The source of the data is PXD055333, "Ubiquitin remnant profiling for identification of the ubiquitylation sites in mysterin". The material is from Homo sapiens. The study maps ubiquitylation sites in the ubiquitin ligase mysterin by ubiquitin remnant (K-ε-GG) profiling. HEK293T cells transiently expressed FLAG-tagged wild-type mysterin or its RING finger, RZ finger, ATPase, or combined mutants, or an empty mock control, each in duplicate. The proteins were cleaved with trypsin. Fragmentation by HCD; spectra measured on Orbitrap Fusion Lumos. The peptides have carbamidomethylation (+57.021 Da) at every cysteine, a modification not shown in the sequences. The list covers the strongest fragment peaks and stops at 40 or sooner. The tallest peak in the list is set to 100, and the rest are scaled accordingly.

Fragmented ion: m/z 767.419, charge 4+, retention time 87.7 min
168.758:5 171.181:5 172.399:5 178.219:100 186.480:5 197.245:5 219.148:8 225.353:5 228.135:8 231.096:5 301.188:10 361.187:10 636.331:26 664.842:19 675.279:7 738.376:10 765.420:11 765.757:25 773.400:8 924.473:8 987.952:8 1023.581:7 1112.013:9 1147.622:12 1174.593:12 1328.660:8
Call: FVNLGIEPPK[GG]GVLLFGPPGTGK[GG]TLCAR (prob. 0.30); none of these (prob. 0.70)
Measured neutral mass: 3065.647 Da
What each peak is: {"219.148": "a2", "361.187": "b3", "636.331": "y11++", "664.842": "y12++", "738.376": "y13++", "765.420": "y20+++", "765.757": "y20+++ iso1", "1147.622": "y20++", "1174.593": "y10"}